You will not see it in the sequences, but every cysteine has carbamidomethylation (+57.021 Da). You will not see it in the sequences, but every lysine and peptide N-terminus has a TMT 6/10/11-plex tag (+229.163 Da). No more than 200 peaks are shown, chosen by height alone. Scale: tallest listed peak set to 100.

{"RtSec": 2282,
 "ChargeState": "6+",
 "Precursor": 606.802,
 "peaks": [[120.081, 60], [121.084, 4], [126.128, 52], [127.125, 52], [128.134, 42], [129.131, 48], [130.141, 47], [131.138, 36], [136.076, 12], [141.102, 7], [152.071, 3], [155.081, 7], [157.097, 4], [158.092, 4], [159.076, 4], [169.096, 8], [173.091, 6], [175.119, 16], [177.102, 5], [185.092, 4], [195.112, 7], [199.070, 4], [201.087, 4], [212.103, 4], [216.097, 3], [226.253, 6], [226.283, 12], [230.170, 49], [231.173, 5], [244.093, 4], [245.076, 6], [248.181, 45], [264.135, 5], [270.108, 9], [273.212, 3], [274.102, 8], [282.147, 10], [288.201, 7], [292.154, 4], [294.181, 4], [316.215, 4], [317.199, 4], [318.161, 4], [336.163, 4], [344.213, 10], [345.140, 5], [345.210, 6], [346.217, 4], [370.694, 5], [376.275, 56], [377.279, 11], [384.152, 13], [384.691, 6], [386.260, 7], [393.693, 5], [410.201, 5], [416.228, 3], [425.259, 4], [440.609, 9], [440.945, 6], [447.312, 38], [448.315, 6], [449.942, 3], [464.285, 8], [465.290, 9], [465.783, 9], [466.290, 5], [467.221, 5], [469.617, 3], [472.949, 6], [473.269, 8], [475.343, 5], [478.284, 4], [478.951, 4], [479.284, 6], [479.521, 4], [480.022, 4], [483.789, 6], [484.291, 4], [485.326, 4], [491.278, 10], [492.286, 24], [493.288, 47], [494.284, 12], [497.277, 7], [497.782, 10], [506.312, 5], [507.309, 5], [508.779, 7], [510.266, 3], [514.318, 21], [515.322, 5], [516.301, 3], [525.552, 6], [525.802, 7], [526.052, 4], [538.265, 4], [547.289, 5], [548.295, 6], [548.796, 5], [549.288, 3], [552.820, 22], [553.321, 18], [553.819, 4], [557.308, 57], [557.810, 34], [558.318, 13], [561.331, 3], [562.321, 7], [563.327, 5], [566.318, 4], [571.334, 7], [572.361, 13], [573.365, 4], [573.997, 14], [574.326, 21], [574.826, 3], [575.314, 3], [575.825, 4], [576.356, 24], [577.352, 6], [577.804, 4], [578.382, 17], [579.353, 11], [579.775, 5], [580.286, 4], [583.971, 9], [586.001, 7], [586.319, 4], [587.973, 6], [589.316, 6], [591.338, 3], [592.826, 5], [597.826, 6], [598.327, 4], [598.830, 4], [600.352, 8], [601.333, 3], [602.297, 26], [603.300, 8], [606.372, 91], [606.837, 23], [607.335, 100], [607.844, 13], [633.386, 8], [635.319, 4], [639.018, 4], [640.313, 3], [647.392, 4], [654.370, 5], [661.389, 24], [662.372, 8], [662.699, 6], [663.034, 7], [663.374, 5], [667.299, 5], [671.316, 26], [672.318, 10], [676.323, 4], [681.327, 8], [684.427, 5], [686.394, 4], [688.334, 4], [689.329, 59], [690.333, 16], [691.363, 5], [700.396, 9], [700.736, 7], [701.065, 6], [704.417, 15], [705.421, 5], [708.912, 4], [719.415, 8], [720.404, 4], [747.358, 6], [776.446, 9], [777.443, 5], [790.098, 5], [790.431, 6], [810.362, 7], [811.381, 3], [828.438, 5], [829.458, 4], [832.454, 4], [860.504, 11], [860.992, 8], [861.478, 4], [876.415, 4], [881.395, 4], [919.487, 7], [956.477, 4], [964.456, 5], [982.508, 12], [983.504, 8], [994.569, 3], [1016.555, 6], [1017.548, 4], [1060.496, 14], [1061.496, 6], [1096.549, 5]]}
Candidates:
- GEGESPPVNGTDEAAGATGDAIEPAPPSQGAEAK (confidence 90%)
Modifications: only the fixed ones; Chemical formula: C147[13C]8H245N39[15N]2O59; Calculated monoisotopic mass: 3634.7640 Da; Explained intensity: 37%; Cleavages seen: 12 of 33; Protein's organism: Homo sapiens; Observed mass: 3634.768 Da; Order not shown by the fragments: G1-E4, P6-V8, G10-P24, P27-Q29
Fragment matches: 689.329 -> b5 | 557.308 -> y9^2+ | 376.275 -> y1 | 126.128 -> reporter ion | 127.125 -> reporter ion | 230.170 -> intact tag | 129.131 -> reporter ion | 130.141 -> reporter ion | 128.134 -> reporter ion | 447.312 -> y2 | 131.138 -> reporter ion | 557.810 -> y9^2+ iso1 | 602.297 -> b4 | 671.316 -> b5-H2O | 576.356 -> y3 | 690.333 -> b5 iso1 | 704.417 -> y5 | 982.508 -> b8 | 377.279 -> y1 iso1 | 672.318 -> b5-H2O iso1 | 282.147 -> int. SPP | 983.504 -> b8 iso1 | 274.102 -> int. GES | 603.300 -> b4 iso1 | 508.779 -> y8^2+ | 448.315 -> y2 iso1 | 1016.555 -> y8 | 592.826 -> y10^2+ | 264.135 -> int. SPP-H2O | 410.201 -> int. PPSQ | 1096.549 -> b9 | 467.221 -> int. PPSQG | 345.140 -> int. ATGD | 231.173 -> intact tag iso1 | 705.421 -> y5 iso1 | 647.392 -> y4 | 538.265 -> int. PPSQGA | 294.181 -> int. PPV | 244.093 -> int. GDA

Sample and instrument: The sample derives from Homo sapiens. The sample: strain: SaOS-2; material: osteosarcoma cells; tmt mix: MST4 overexpression and empty vector control, three replicates each. Digestion: trypsin. Fragmentation: HCD; instrument: Orbitrap Fusion.